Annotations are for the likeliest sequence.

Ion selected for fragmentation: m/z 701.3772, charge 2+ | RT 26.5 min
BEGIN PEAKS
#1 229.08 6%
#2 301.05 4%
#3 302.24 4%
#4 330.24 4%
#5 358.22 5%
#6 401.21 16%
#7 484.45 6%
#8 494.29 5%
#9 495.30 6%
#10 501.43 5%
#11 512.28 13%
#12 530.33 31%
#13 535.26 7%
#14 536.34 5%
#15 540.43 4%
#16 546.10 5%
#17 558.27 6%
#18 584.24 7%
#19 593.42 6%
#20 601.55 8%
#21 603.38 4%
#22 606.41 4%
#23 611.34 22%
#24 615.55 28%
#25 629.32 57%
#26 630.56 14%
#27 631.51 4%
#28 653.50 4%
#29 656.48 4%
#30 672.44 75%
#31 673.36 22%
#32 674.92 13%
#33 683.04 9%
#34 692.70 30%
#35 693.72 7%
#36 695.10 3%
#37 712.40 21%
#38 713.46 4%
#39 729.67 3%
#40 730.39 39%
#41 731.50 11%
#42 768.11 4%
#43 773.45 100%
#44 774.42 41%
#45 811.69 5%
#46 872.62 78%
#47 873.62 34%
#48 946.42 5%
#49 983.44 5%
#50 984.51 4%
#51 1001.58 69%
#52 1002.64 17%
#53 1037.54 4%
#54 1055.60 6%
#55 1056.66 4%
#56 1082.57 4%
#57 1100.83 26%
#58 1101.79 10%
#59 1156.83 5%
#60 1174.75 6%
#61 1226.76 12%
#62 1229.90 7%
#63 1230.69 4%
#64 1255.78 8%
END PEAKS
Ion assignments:
mz,ion
672.44,y6
773.45,y7 +T
872.62,y8 +V
1001.58,y9 +E
501.43,y9^2
1100.83,y10 +V
615.55,y11^2 +E
302.24,b3 +TAE
401.21,b4 +V
530.33,b5 +E
629.32,b6 +V
730.39,b7 +T
1055.60,b10 +PDL
1255.78,b12 +TV
330.24,y3-NH3
558.27,y5-NH3
1082.57,y10-H2O
512.28,b5-H2O
611.34,b6-H2O
712.40,b7-H2O
1037.54,b10-H2O
692.70,p-H2O^2
673.36,y6 iso1
713.46,b7-H2O iso1
731.50,b7 iso1
774.42,y7 iso1
873.62,y8 iso1
1002.64,y9 iso1
1056.66,b10 iso1
1101.79,y10 iso1
Proposed peptide: TAEVEVTPDLTVK (confidence 99%)
PTMs: none; Elemental formula: C61H104N14O23; Error: -0.0 ppm; Intensity explained: 80%; Bonds covered: 8 of 12; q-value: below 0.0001; Neutral mass: 1400.740 Da; Order not shown by the fragments: T1-A2, P8-L10, T11-V12

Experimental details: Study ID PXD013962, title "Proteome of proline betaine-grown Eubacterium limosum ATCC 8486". The origin of the sample is Eubacterium limosum. Experimental condition: strain: ATCC 8486; material: cells; medium: defined medium with 50 mM proline betaine; treatment: growth substrate proline betaine. Enzymatic digestion was performed using trypsin. MS instrument: Orbitrap Fusion. MS2 resolution: low (0.5 m/z tolerance).